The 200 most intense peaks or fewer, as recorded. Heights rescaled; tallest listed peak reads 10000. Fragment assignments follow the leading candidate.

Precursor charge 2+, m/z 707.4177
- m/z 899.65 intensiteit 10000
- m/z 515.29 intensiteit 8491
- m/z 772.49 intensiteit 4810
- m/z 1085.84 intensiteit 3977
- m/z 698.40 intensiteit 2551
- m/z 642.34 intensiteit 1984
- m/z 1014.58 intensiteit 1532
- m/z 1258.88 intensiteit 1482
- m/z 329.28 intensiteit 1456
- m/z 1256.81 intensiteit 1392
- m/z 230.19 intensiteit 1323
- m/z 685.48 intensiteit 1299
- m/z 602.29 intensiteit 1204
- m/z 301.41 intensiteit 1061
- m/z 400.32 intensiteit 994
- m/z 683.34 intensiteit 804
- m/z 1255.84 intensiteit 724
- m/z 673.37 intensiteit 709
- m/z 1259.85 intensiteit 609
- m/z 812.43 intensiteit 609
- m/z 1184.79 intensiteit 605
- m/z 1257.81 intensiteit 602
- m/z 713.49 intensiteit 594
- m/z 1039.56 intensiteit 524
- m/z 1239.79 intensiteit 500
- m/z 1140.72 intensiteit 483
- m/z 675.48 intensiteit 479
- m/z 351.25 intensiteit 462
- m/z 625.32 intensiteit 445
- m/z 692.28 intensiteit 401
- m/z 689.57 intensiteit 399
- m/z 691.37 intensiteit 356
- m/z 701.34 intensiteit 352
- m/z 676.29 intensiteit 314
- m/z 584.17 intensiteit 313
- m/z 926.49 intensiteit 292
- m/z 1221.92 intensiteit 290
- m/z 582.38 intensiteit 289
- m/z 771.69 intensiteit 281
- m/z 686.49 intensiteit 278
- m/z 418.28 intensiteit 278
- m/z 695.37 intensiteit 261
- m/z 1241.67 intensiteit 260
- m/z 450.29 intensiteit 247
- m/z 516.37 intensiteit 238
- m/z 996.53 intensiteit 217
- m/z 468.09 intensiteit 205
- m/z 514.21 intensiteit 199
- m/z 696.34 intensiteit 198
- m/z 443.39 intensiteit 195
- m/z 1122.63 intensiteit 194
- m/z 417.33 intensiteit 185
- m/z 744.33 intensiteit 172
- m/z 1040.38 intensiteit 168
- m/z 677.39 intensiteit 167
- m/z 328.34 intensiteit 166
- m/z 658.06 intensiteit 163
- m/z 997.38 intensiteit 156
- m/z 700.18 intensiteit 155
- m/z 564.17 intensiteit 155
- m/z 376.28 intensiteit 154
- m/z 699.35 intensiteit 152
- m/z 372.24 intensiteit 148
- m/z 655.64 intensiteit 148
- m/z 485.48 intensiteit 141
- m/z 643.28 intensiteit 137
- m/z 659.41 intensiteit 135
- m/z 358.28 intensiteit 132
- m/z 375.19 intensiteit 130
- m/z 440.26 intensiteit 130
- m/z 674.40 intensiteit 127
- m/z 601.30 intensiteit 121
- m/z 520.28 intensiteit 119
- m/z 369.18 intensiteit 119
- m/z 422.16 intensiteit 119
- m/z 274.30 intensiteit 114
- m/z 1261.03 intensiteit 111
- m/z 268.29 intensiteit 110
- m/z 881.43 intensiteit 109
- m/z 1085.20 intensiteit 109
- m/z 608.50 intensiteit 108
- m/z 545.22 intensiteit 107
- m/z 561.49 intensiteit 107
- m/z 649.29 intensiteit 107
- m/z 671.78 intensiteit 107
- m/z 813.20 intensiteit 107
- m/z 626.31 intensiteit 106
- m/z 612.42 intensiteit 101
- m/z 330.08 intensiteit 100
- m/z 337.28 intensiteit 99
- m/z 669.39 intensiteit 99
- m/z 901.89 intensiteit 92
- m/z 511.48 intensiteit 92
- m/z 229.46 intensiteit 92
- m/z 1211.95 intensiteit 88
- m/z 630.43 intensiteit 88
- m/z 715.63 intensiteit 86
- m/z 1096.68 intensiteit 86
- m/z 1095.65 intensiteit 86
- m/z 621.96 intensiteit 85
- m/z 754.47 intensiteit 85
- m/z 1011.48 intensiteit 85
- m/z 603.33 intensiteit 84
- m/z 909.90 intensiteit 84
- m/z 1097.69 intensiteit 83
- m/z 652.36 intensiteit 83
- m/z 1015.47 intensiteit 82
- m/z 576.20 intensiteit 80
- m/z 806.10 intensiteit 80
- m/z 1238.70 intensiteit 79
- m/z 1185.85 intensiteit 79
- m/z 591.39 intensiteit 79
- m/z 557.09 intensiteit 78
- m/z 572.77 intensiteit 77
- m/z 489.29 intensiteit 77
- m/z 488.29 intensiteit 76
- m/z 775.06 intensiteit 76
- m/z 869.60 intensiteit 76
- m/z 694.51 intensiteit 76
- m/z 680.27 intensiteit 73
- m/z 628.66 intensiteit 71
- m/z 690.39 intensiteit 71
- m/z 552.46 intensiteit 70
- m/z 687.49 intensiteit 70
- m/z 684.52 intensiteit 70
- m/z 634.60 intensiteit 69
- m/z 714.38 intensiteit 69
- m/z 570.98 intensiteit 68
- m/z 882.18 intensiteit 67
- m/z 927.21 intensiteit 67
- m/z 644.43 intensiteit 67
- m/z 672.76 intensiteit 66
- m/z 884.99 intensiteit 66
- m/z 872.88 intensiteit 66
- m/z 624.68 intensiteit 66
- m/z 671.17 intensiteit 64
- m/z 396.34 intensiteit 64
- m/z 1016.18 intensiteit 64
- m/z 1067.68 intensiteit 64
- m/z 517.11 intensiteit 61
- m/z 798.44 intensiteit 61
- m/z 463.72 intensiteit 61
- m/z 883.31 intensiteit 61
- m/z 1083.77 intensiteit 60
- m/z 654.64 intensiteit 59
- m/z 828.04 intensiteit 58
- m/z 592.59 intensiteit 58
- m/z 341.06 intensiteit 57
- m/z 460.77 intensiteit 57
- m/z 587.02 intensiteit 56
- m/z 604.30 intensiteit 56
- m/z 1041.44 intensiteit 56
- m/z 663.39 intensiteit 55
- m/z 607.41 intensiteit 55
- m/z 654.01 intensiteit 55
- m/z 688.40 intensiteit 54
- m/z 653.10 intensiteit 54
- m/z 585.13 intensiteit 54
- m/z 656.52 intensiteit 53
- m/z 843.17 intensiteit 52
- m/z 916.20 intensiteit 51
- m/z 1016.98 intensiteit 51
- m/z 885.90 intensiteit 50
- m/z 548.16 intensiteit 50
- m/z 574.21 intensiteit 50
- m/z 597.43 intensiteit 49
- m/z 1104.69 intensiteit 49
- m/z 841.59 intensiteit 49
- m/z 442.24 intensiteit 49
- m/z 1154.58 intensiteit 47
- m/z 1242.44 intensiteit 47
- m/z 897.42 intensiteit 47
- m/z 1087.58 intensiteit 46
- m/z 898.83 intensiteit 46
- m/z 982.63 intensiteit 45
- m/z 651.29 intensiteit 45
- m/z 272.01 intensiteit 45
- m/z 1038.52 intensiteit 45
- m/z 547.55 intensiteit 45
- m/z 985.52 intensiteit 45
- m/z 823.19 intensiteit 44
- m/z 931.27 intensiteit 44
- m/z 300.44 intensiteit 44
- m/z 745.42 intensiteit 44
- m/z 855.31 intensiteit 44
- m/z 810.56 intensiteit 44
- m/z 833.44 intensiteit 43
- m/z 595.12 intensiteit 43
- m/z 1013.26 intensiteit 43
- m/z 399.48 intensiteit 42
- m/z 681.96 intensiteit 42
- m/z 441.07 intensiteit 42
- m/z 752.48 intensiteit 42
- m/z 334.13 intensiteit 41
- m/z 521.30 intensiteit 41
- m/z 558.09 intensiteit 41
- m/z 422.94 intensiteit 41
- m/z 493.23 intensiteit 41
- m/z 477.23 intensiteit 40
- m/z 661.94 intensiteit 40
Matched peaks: a1 = 301.41 | b1 = 329.28 | b2 = 400.32 | y9++ = 450.29 | b3 = 515.29 | b3 isotope = 516.37 | b4-H2O = 584.17 | b4-H2O isotope = 585.13 | b4 = 602.29 | b4 isotope = 603.33 | y6-NH3 = 625.32 | y6-NH3 isotope = 626.31 | y6 = 642.34 | y6 isotope = 643.28 | a5 = 673.37 | b5-H2O = 683.34 | b5-H2O isotope = 684.52 | y7-H2O = 695.37 | precursor-H2O++ = 698.40 | b5 = 701.34 | y7 = 713.49 | y7 isotope = 714.38 | b6 = 772.49 | y8 = 812.43 | y9 = 899.65 | b8 = 926.49 | y10-H2O = 996.53 | y10-H2O isotope = 997.38 | y10 = 1014.58 | y10 isotope = 1015.47 | b9 = 1039.56 | b9 isotope = 1040.38 | y11 = 1085.84 | b10 = 1140.72 | b11-H2O = 1221.92 | b11 = 1239.79
Call: [+229.1629]-VADSVAPGLTVR
Match confidence: secure
Calculated monoisotopic mass: 1412.8190 Da; Error: +1.3 ppm; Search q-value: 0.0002; Species: Paratrimastix pyriformis; Residues whose order the peaks leave open: P7-G8

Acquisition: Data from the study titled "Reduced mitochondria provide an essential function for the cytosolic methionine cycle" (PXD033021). The sample was sourced from Paratrimastix pyriformis. Sample details: material: cells; tmt channels: differential centrifugation subcellular fractions (LOPIT). Protein cleavage by trypsin. Instrument: Orbitrap Fusion, CID. The fragment scans are low resolution (about ±0.5 m/z).